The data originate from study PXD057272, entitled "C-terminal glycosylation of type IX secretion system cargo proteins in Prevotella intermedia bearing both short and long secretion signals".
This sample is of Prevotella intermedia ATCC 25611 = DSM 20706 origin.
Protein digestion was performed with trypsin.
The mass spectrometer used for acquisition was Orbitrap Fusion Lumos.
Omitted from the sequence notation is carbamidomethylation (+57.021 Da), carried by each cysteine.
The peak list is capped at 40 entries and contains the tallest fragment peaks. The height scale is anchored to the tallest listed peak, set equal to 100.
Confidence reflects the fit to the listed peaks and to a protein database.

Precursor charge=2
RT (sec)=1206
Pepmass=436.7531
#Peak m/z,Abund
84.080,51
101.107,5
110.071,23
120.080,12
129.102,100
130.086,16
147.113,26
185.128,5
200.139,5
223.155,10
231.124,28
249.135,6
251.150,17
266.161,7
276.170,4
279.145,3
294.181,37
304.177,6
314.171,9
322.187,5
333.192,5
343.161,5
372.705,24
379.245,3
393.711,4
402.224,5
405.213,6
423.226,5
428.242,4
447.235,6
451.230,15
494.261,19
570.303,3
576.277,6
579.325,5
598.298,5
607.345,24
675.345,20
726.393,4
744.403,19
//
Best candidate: KHLAEFK
Conf.: firm, 99%
Lower-ranked matches: none in contention
Formula: C41H65N11O10 | Theoretical neutral mass: 871.4916 Da | Mass error: +0.1 ppm | Explained intensity: 83% | Cleavages seen: 6 of 6 | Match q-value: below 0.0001 | Protein: Large ribosomal subunit protein uL3 (rplC, A0A0S3UJT6) | Position in protein: 77-83 | Neutral mass: 871.492 Da | Order not shown by the fragments: none
Peak assignments: y1 (147.113); y2 (294.181); y3 (423.226); y4 (494.261); y5 (607.345); y5++ (304.177); y6 (744.403); y6++ (372.705); b2 (266.161); b3 (379.245); b5 (579.325); b6 (726.393); y1-H2O (129.102); y1-NH3 (130.086); y2-H2O (276.170); y3-H2O (405.213); b2-NH3 (249.135); a1 (101.107); p-NH3++ (428.242); LA internal (185.128); HL-CO internal (223.155); HL internal (251.150); LAE internal (314.171); HLA internal (322.187); HLAE internal (451.230); K-NH3 immonium (84.080); H immonium (110.071); F immonium (120.080)